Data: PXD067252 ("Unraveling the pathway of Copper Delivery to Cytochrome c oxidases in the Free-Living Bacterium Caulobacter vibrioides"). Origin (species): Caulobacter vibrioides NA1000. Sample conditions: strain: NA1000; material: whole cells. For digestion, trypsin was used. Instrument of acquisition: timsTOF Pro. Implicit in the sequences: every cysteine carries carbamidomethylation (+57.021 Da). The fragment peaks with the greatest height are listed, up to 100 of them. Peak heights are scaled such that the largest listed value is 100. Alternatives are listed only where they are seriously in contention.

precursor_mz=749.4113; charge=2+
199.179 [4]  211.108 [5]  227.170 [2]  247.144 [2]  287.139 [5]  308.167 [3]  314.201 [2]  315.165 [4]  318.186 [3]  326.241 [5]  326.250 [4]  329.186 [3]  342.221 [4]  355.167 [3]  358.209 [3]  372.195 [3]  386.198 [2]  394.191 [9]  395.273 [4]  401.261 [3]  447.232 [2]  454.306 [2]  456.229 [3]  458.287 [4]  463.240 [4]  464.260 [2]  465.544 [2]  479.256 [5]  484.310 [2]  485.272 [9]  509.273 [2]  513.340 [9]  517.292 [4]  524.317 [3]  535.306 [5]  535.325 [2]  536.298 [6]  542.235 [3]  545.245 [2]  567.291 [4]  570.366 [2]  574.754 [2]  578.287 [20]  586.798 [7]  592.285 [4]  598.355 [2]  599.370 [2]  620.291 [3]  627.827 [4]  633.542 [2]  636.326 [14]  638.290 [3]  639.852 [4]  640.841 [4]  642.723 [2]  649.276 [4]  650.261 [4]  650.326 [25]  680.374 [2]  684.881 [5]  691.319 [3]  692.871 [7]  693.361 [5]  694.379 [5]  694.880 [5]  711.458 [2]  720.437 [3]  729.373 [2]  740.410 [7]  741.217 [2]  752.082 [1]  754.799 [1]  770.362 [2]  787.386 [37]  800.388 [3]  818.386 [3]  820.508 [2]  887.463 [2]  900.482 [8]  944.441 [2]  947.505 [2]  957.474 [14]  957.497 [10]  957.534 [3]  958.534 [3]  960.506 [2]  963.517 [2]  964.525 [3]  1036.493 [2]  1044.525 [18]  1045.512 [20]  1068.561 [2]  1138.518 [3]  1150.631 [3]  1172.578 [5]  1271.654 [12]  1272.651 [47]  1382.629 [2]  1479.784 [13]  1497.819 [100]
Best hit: LIVQSGIHDAFAAR
Estimated probability: 80%
Could also be: LLVQSGIHDAFAAR (20%)
The sequence fits with Ile and with Leu.
Peak annotations (first sequence):
  1497.819 p
  787.386 y7
  650.326 y6
  578.287 y11-NH3^2
  1044.525 y10
  636.326 y12^2
  1271.654 y12
  957.497 y9
  394.191 y7^2
  900.482 y8
  586.798 y11^2
  692.871 y13^2
  740.410 p-H2O^2
  1172.578 y11
  535.306 y5
  326.241 b3
  479.256 y9^2
  627.827 y12-NH3^2
  199.179 a2
  315.165 int VQS
  524.317 b5-NH3
  770.362 y7-NH3
  447.232 y4-NH3
  598.355 b6
  464.260 y4
  963.517 b9
  509.273 b10-NH3^2
  570.366 a6
  454.306 b4